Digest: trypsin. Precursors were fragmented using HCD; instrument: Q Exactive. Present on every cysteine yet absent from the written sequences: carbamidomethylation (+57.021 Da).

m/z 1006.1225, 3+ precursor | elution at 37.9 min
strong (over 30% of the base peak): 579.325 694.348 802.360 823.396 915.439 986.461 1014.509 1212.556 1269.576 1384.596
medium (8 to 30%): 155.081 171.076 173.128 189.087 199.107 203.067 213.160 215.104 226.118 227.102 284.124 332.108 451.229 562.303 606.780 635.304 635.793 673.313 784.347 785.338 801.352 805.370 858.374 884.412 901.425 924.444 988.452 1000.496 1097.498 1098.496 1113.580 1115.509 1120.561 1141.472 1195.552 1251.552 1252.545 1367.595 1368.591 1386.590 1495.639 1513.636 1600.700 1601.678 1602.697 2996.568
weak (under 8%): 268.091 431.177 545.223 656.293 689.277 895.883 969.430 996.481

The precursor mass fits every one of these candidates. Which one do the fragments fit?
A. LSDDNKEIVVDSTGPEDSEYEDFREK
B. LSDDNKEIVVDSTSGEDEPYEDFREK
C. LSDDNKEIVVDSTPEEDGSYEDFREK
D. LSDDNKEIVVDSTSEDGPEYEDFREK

D

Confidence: 99%
Ions assigned: 155.081 = internal GP; 171.076 = internal ST-H2O; 173.128 = a2+; 189.087 = internal ST; 199.107 = internal PE-CO; 203.067 = internal SD; 213.160 = internal IV; 215.104 = internal VD; 227.102 = internal PE; 284.124 = internal GPE; 332.108 = internal SED; 431.177 = b4+; 545.223 = b5+; 562.303 = y4-NH3+; 579.325 = y4+; 606.780 = y9++; 656.293 = b6-NH3+; 673.313 = b6+; 694.348 = y5+; 784.347 = b7-H2O+; 785.338 = b7-NH3+; 802.360 = b7+; 823.396 = y6+; 915.439 = b8+; 969.430 = y7-NH3+; 986.461 = y7+; 1014.509 = b9+; 1097.498 = b20++; 1113.580 = b10+; 1115.509 = y8+; 1212.556 = y9+; 1251.552 = y10-H2O+; 1252.545 = y10-NH3+; 1269.576 = y10+; 1367.595 = y11-NH3+; 1368.591 = y11-NH3+ M+1; 1384.596 = y11+; 1495.639 = y12-H2O+; 1513.636 = y12+; 1600.700 = y13+